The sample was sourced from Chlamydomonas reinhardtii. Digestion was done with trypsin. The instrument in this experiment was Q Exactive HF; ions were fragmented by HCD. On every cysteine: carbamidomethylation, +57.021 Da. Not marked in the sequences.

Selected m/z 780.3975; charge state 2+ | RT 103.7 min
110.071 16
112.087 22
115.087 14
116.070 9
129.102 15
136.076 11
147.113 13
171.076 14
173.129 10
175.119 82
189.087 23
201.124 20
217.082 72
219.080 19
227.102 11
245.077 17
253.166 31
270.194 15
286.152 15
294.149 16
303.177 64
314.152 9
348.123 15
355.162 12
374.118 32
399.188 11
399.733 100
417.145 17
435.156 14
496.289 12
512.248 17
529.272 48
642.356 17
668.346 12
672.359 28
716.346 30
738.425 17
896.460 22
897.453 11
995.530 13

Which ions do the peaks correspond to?
y1 +R (175.12), y2 +Q (303.18), y4 +PE (529.27), y6²⁺ +LR (399.73), y11²⁺ (672.36), b2 +TD (217.08), b3 +M (348.12), b4 +S (435.16), y2-NH3 (286.15), y4-NH3 (512.25), y5-NH3 (668.35), y7-NH3 (896.46), y8-NH3 (995.53), b4-H2O (417.15), a2 (189.09), int. SL-CO (173.13), int. SL (201.12), int. MS (219.08), int. PE (227.10), int. LR (270.19), int. PEQ (355.16), int. LRPE (496.29), imm. R-NH3 (112.09)

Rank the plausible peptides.
TDMSLVDLRPEQR, high